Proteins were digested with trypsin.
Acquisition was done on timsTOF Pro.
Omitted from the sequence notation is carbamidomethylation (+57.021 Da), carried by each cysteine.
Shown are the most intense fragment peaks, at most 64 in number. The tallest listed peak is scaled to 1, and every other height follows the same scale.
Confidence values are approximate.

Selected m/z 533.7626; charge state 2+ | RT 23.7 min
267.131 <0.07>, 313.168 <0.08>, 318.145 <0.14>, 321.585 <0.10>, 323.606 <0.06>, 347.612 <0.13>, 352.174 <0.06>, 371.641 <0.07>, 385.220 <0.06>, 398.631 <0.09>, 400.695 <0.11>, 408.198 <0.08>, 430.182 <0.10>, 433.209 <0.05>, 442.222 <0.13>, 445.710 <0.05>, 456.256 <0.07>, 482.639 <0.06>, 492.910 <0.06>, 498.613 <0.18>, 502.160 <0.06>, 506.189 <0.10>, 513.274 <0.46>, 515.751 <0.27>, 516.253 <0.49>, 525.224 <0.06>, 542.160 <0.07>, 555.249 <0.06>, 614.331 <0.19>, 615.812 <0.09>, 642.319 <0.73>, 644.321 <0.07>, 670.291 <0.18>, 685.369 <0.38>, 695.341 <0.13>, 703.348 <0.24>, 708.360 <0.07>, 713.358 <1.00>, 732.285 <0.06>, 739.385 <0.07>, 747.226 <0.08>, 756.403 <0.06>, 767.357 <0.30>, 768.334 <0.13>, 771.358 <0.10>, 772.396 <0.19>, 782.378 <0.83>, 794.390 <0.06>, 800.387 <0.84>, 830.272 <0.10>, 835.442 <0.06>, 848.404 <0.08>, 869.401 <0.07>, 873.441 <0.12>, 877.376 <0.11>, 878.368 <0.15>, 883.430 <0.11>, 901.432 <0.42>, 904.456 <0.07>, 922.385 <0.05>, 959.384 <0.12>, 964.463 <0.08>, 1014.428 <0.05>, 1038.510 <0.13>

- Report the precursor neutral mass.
  That works out to 1065.511 Da: (m/z − 1.00728) × 2.

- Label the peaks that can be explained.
  267.131 → y_2+
385.220 → b_3+
400.695 → b_8++
442.222 → b_9-H2O++
456.256 → b_4+
513.274 → b_5+
642.319 → b_6+
695.341 → b_7-H2O+
713.358 → b_7+
772.396 → a_8+
782.378 → b_8-H2O+
800.387 → b_8+
873.441 → a_9+
883.430 → b_9-H2O+
901.432 → b_9+

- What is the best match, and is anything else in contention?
  RIDAGEASTF
Probability: 0.99
Lower-ranked matches: none